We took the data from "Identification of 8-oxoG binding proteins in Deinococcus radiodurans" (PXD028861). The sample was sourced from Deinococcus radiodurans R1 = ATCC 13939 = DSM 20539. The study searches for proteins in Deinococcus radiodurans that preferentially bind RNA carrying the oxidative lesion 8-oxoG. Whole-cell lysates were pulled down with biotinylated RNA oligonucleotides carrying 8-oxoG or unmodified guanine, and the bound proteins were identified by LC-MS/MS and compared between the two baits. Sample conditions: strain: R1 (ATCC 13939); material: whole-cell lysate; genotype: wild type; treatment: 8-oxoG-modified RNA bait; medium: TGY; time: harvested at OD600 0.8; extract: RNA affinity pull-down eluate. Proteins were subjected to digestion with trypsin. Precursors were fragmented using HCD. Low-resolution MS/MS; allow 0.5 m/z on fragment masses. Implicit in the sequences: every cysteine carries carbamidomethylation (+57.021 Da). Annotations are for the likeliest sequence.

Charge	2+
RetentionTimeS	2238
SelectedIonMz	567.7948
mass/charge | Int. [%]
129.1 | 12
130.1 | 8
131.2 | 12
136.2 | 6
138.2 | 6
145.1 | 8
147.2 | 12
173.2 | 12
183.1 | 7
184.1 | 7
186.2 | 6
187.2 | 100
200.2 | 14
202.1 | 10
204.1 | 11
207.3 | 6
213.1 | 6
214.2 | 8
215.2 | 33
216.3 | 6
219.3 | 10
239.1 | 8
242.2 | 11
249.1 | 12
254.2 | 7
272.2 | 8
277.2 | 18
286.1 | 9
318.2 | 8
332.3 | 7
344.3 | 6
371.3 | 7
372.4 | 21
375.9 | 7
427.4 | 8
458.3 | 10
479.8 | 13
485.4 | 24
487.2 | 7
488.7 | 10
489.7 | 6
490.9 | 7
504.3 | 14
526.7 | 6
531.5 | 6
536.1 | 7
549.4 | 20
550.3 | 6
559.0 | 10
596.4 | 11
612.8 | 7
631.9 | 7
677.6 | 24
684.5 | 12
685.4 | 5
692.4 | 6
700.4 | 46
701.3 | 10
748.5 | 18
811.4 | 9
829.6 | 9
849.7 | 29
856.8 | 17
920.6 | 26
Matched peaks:
187.2 → a2
215.2 → b2
849.7 → y8
920.6 → y9
677.6 → y6
549.4 → y5
748.5 → y7
200.2 → y2-H2O
129.1 → y1-H2O
147.2 → y1
559.0 → parent-H2O²⁺
458.3 → b5
286.1 → b3
550.3 → y5 M+1
531.5 → y5-H2O
Rank 1: DVATAQAM(ox)LAK
Match probability: 99%
PTMs: oxidation on M8 | Molecular formula: C47H83N13O17S | Explained intensity: 40% | Species: Deinococcus radiodurans | Order not fixed by the main ion series: D1-V2, A7-A10